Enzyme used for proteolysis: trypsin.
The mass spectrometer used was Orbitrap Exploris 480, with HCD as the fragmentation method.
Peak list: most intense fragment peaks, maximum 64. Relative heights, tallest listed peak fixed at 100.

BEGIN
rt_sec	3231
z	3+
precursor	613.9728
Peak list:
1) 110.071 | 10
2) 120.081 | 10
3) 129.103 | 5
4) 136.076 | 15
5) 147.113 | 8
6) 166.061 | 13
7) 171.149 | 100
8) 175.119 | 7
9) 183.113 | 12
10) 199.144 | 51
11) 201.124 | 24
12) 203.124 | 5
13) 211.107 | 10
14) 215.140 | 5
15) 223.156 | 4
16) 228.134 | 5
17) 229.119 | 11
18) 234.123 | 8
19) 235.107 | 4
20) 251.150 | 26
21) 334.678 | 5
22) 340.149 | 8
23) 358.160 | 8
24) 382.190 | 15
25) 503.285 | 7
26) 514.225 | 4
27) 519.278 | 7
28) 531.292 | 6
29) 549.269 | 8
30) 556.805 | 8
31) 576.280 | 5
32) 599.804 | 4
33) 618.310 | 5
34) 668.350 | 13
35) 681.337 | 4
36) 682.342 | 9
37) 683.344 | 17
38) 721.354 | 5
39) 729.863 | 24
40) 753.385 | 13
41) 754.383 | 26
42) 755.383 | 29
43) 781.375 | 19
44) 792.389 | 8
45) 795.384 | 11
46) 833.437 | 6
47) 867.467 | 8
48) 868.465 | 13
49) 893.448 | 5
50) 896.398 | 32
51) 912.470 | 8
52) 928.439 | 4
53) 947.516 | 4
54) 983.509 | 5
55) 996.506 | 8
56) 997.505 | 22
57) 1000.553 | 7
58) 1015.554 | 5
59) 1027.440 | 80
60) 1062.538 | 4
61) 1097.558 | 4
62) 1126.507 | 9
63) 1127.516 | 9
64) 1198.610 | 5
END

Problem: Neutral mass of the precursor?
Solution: Result 1838.897 Da; calc: (m/z − 1.00728) × 3.

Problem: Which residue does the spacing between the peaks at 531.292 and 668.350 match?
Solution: It works out to 137.058, which fits histidine (H) (residue mass 137.059).

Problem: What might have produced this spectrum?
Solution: IHMPYTNAMIHEVQR
Posterior probability: 99%

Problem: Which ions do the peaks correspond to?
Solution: y(1) +R (175.12), y(4) +EVQ (531.29), y(5) +H (668.35), y(5) 2+ (334.68), y(7) +MI (912.47), y(8) +A (983.51), y(9) +N (1097.56), y(10) +T (1198.61), y(10) 2+ (599.80), y(11) 2+ +Y (681.34), y(12) 2+ +P (729.86), y(13) 2+ +M (795.38), y(14) 3+ +H (576.28), b(2) +IH (251.15), b(3) +M (382.19), b(8) (928.44), y(12)-NH3 2+ (721.35), a(2) (223.16), imm. H (110.07), imm. Y (136.08)